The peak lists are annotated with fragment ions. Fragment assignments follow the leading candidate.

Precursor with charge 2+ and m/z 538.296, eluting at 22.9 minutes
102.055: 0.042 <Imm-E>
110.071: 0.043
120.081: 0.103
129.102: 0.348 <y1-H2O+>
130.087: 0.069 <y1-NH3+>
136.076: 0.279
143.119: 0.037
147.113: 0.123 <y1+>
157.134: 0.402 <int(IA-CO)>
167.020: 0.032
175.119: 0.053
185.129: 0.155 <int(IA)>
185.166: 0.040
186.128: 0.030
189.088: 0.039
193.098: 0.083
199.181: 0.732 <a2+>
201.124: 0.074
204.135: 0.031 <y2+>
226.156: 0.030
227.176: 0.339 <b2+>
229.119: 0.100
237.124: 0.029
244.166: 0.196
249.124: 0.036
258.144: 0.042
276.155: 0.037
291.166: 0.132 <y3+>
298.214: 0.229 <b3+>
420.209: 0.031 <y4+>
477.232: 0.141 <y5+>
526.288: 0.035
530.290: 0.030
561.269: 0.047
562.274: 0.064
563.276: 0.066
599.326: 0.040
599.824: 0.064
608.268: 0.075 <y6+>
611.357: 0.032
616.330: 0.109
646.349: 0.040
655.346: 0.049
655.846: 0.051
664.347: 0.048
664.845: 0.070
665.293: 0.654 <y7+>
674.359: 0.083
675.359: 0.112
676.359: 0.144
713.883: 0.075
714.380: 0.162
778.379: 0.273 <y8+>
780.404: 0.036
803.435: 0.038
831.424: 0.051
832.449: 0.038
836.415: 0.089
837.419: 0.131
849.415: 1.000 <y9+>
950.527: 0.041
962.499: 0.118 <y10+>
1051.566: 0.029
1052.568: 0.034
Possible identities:
* IIAIGMGESGK - 0.99
Mods: none
Monoisotopic mass: 1074.5743 Da
Protein match: 3-dehydroquinate dehydratase (aroD, Q6LXF7)
Position in protein: 167-177
Protein's organism: Methanococcus maripaludis
Residues whose order the peaks leave open: none
Probably co-isolated: M[Oxidation]KEVGIVGYGSDLPK, charge 3, m/z 536.95; its peaks: 244.17 y2+ | 561.27 b5+ | 616.33 y6+ | 674.36 b6+ | 836.42 y8+

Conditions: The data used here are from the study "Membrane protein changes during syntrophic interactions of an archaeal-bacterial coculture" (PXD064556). Species in the dataset: Nitratidesulfovibrio vulgaris str. Hildenborough and Methanococcus maripaludis S2. Experimental condition: treatment: monoculture; material: whole cells; medium: CCMA medium, anaerobic, 37 °C; time: stationary phase. The protease here was trypsin. Run on Orbitrap Exploris 480, fragmented with HCD.